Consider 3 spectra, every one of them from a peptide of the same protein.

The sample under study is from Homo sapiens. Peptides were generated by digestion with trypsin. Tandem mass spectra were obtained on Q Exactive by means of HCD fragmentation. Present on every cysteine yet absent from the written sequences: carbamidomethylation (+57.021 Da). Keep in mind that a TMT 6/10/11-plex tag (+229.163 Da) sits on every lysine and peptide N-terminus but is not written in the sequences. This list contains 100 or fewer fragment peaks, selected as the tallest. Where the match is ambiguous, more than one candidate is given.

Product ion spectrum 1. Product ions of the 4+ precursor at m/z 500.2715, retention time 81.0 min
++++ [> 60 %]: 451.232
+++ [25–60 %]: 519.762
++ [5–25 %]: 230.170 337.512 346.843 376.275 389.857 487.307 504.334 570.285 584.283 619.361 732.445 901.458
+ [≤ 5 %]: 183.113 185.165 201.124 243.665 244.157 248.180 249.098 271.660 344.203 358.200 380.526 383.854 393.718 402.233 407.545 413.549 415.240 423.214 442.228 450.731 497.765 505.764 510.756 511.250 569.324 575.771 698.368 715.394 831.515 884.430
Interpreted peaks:
230.170 intact tag
244.157 y2-NH3²⁺
346.843 b7³⁺
358.200 b4²⁺
376.275 y1
389.857 b8³⁺
393.718 b5²⁺
442.228 b6-H2O²⁺
451.232 b6²⁺
487.307 y2-NH3
504.334 y2
510.756 b7-H2O²⁺
511.250 b7-NH3²⁺
519.762 b7²⁺
569.324 b3-NH3
575.771 b8-NH3²⁺
584.283 b8²⁺
619.361 y3
698.368 b4-NH3
715.394 b4
732.445 y4
831.515 y5
884.430 b6-NH3
901.458 b6
ID: RAEEADHEVLDQK [99%]

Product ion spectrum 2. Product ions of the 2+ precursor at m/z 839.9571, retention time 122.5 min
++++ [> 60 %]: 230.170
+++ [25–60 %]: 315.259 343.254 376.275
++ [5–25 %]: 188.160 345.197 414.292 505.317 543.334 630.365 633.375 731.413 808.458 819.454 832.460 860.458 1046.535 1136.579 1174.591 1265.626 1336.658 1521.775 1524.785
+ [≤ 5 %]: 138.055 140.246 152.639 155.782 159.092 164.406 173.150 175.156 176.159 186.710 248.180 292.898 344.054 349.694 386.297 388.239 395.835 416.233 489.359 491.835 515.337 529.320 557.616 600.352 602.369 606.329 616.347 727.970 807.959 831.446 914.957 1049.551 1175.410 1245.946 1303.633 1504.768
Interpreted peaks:
159.092 Imm-W
230.170 intact tag
315.259 a1
343.254 b1
376.275 y1
386.297 a2
414.292 b2
505.317 y2
515.337 a3
543.334 b3
602.369 a4
616.347 y3-NH3
630.365 b4
633.375 y3
731.413 b5
819.454 y4
831.446 parent-NH3²⁺
832.460 a6
860.458 b6
1046.535 b7
1049.551 y6
1136.579 y7
1174.591 b8
1265.626 y8
1303.633 b9
1336.658 y9
ID: IAESTEWQEK [99%]

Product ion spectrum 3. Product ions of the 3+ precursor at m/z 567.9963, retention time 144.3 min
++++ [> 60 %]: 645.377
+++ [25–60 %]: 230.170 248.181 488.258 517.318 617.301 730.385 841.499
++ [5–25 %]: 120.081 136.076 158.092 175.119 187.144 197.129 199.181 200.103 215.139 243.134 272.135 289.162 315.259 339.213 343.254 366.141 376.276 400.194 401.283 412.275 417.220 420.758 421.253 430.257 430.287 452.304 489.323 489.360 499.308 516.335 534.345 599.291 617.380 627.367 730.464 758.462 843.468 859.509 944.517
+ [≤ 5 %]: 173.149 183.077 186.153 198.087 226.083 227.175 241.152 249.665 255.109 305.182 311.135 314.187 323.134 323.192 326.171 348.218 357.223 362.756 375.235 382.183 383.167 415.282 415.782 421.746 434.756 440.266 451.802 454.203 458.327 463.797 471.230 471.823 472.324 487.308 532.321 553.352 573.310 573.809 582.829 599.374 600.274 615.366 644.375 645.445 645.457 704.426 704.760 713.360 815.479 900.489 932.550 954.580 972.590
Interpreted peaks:
158.092 y1-NH3
175.119 y1
187.144 IT-CO internal
197.129 IT-H2O internal
199.181 LL-CO internal
200.103 AQ internal
215.139 IT internal
227.175 LL internal
230.170 intact tag
243.134 LE internal
272.135 y2-NH3
289.162 y2
315.259 a1
343.254 b1
400.194 y3-NH3
412.275 b2-H2O
417.220 y3
430.287 b2
471.230 y4-NH3
488.258 y4
489.323 a3
499.308 b3-H2O
517.318 b3
599.291 y5-H2O
600.274 y5-NH3
617.301 y5
617.380 a4
627.367 b4-H2O
645.377 b4
713.360 y6-NH3
730.385 y6
730.464 a5
758.462 b5
841.499 b6-H2O
843.468 y7
859.509 b6
944.517 y8
954.580 b7-H2O
972.590 b7
ID: LSSQITLLEAQNR [99%]

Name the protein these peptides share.
Golgin subfamily B member 1 (GOLGB1, Q14789).